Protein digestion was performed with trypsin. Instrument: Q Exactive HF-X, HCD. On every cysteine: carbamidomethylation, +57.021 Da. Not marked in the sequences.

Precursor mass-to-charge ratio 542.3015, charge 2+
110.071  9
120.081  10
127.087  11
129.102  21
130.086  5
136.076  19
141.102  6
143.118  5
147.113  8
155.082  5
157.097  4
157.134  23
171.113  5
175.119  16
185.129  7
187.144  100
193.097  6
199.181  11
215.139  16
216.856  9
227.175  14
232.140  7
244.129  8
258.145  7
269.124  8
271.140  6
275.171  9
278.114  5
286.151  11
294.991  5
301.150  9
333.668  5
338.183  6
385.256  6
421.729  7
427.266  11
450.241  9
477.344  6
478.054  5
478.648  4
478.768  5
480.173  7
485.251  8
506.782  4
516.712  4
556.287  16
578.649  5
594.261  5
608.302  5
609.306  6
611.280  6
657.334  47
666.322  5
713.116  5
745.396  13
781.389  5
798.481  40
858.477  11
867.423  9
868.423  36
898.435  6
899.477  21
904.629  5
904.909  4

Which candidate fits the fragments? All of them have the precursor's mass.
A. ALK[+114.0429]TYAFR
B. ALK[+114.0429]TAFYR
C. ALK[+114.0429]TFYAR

B, ALK[+114.0429]TAFYR.

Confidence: 99%
Annotation: 120.081 imm(F) | 136.076 imm(Y) | 157.134 a2 | 175.119 y1 | 185.129 b2 | 338.183 y2 | 427.266 b3 | 450.241 y6++ | 485.251 y3 | 506.782 y7++ | 556.287 y4 | 657.334 y5 | 899.477 y6